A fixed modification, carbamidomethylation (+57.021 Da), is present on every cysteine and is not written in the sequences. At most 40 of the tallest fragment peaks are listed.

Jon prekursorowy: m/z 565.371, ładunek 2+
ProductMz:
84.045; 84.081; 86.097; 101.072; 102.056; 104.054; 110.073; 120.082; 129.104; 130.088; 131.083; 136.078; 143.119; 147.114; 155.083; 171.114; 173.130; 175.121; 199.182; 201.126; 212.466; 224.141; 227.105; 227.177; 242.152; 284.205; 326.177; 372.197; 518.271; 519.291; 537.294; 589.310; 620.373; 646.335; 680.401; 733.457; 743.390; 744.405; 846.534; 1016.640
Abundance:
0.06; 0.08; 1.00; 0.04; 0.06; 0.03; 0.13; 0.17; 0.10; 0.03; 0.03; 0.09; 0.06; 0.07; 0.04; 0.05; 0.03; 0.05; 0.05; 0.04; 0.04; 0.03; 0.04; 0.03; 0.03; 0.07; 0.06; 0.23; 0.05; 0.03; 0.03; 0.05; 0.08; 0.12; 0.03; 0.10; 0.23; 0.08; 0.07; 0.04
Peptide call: IGILITTIASK - 99%
Modifications: none
Formula: C52H96N12O15
Monoisotopic mass: 1128.7118 Da
Share of listed intensity explained: 50%
Bonds covered: 6 of 10
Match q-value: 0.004
From protein: Transportin-2 (TNPO2, O14787)
Residues: 108-118
Organism: Homo sapiens
Measured neutral mass: 1128.727 Da
Specificity: one end was not made by the enzyme
Assignments: imm. L/I = 86.10; y1-H2O = 129.10; y7 = 733.46; imm. K-NH3 = 84.08; y6 = 620.37; b3 = 284.21; y8 = 846.53; y1 = 147.11; a2 = 143.12; b2 = 171.11; int(IL-CO) = 199.18; y10 = 1016.64; y1-NH3 = 130.09; int(IL) = 227.18

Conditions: The specimen is from Homo sapiens. Cleavage enzyme: trypsin. Instrument and fragmentation method: Q Exactive, HCD.